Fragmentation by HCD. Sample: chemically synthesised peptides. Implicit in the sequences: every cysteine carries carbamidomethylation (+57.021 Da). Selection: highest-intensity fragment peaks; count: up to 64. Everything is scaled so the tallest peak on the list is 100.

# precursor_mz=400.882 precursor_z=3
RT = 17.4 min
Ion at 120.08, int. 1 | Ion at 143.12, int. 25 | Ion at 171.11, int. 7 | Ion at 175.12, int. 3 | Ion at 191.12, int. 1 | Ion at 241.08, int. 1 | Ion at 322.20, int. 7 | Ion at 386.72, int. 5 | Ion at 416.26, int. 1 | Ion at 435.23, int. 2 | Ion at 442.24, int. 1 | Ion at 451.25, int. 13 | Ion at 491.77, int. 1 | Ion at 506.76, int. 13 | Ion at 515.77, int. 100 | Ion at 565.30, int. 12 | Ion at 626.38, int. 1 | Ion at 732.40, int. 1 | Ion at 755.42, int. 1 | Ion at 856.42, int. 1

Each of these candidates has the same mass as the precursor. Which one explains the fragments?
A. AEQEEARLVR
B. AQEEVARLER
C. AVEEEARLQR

Candidate C. Matched b and y ions stand at 2 for A, 2 for B and 8 for C.

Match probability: 0.99
Explained peaks: 175.12: y(1) +R, 416.26: y(3) +LQ, 322.20: y(5)^2 +AR, 386.72: y(6)^2 +E, 451.25: y(7)^2 +E, 515.77: y(8)^2 +E, 565.30: y(9)^2 +V, 171.11: b(2) +AV, 626.38: y(5)-NH3, 755.42: y(6)-NH3, 442.24: y(7)-H2O^2, 506.76: y(8)-H2O^2, 143.12: a(2)